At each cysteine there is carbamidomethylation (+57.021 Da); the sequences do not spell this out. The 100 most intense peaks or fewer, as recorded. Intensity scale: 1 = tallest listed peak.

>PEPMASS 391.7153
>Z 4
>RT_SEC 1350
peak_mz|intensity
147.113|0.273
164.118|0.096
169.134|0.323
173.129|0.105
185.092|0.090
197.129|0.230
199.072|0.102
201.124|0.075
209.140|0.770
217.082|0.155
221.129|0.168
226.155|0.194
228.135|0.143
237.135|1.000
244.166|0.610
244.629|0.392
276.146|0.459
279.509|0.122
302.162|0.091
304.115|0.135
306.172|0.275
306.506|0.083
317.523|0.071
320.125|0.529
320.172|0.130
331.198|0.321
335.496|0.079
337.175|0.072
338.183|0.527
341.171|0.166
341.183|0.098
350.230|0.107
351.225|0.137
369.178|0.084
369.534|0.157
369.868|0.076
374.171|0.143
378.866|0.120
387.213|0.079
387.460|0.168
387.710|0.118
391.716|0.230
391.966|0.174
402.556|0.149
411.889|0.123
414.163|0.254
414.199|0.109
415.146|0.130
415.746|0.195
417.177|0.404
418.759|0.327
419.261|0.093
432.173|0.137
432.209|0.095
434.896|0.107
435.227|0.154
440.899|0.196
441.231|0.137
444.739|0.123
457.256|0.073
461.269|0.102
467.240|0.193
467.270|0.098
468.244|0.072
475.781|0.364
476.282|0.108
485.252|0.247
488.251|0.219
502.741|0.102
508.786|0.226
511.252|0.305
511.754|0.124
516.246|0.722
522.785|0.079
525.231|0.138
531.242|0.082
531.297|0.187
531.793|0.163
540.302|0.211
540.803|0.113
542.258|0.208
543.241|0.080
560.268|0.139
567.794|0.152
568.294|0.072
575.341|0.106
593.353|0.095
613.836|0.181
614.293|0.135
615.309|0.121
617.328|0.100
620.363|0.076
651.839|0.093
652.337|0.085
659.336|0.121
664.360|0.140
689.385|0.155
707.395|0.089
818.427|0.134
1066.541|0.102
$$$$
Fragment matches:
237.135 → b2
209.140 → a2
244.166 → y2
338.183 → b3
475.781 → y8++
418.759 → y7++
331.198 → y3
511.252 → b8++
147.113 → y1
485.252 → b4
391.716 → precursor++++
540.302 → y9++
440.899 → b11+++
226.155 → y2-H2O
467.240 → b4-H2O
531.297 → y9-H2O++
613.836 → y10++
391.966 → precursor++++ isotope
387.460 → precursor-NH3++++
341.171 → b8+++
567.794 → b9++
664.360 → y11++
441.231 → b11+++ isotope
614.293 → b5
320.172 → b3-H2O
511.754 → b8++ isotope
411.889 → b10+++
279.509 → y7+++
378.866 → b9+++
387.710 → precursor-NH3++++ isotope
540.803 → y9++ isotope
476.282 → y8++ isotope
350.230 → y6++
173.129 → int(VT-CO)
502.741 → b8-NH3++
617.328 → b10++
467.270 → y8-NH3++
651.839 → b11-H2O++
419.261 → y7++ isotope
185.092 → int(SP)
652.337 → b11-H2O++ isotope
387.213 → precursor-H2O++++
201.124 → int(VT)
457.256 → a4
468.244 → b4-H2O isotope
568.294 → b9++ isotope
317.523 → y8+++
Proposed peptides:
1. HVTFENHRIVSPK - confident, 99%
Modified residues: none
Precursor error: +0.2 ppm
Intensity explained: 51%
Protein: Centrosomal protein of 192 kDa (CEP192, Q8TEP8)
Position in protein: 949-961
Taxon: Homo sapiens
Measured neutral mass: 1562.832 Da

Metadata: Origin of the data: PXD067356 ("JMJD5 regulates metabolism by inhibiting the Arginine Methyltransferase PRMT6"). The study's record names Homo sapiens and Mus musculus. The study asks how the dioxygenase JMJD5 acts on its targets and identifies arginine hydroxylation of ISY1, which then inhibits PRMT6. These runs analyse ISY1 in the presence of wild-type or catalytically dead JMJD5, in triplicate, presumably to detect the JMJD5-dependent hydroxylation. Conditions of this sample: genotype: JMJD5 catalytically dead mutant. The proteins had been digested by trypsin. The mass spectrometer used was Orbitrap Fusion Lumos, with HCD as the fragmentation method.